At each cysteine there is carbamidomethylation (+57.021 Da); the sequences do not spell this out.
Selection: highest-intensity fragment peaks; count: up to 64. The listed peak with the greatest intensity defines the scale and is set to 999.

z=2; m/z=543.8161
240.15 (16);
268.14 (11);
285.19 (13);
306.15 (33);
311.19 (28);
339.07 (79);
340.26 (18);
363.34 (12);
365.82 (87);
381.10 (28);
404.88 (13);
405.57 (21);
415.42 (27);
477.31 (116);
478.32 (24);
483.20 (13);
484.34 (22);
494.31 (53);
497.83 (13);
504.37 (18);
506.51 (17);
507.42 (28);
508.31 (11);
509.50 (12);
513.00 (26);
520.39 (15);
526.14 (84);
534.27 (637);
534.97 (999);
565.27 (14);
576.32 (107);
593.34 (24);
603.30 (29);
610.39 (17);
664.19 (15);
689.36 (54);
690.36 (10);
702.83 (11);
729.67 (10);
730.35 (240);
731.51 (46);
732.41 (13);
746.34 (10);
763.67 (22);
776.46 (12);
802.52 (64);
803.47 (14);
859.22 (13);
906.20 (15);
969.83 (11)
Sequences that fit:
#1 QGVILVNTSR - firm, 99%
Elemental formula: C46H83N15O15; Theoretical neutral mass: 1085.6193 Da; Mass error: -1.5 ppm; Share of listed intensity explained: 46%; Bond coverage: 4 of 9; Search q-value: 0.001; Source protein: D-lactate dehydrogenase (M408DRAFT_127044, A0A0C3BC61); Residues: 228-237; Species: Serendipita vermifera
Labelled peaks:
b4-NH3	381.10
y4	477.31
y4 isotope	478.32
b5-NH3	494.31
parent-H2O++	534.97
y5	576.32
b6-NH3	593.34
y6	689.36
y6 isotope	690.36
y7	802.52
y7 isotope	803.47

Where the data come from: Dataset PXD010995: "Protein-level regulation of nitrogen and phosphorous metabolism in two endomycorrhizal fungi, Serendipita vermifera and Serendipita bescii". The origin of the sample is Serendipita vermifera MAFF 305830. Conditions of this sample: method: 2D LC-MS/MS, LTQ Orbitrap. The protein sample was treated with trypsin for digestion. Fragment m/z values are accurate only to about 0.5.